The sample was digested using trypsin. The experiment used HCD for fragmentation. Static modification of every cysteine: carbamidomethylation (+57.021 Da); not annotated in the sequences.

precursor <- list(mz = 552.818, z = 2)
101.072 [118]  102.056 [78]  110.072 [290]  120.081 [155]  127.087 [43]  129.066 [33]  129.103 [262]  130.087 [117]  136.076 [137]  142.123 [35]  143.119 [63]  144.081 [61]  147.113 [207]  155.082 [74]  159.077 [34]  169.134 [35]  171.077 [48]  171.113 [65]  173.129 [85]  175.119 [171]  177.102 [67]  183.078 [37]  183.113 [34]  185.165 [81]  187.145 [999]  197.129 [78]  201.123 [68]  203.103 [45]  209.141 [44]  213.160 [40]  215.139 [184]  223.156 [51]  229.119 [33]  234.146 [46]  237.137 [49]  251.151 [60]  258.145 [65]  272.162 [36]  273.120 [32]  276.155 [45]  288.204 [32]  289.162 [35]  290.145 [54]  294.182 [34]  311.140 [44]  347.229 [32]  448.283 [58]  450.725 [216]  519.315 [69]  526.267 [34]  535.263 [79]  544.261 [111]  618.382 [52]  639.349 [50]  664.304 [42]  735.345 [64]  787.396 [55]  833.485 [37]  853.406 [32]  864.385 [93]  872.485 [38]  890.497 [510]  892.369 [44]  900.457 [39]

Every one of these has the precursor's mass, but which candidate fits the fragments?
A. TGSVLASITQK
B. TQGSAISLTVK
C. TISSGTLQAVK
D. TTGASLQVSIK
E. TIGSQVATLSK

Final answer: E, TIGSQVATLSK. Matched b and y fragment ions: 2 for A, 2 for B, 3 for C, 3 for D and 10 for E.

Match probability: 0.99
Marked peaks:
m/z 101.072: imm Q
m/z 129.103: y_1-H2O
m/z 130.087: y_1-NH3
m/z 143.119: internal IG-CO
m/z 147.113: y_1
m/z 171.113: internal IG
m/z 173.129: internal LS-CO
m/z 183.113: internal LS-H2O
m/z 187.145: a_2
m/z 197.129: b_2-H2O
m/z 201.123: internal LS
m/z 215.139: b_2
m/z 234.146: y_2
m/z 258.145: internal IGS
m/z 272.162: b_3
m/z 273.120: internal GSQ
m/z 347.229: y_3
m/z 448.283: y_4
m/z 519.315: y_5
m/z 618.382: y_6
m/z 639.349: b_7-H2O
m/z 833.485: y_8
m/z 872.485: y_9-H2O
m/z 890.497: y_9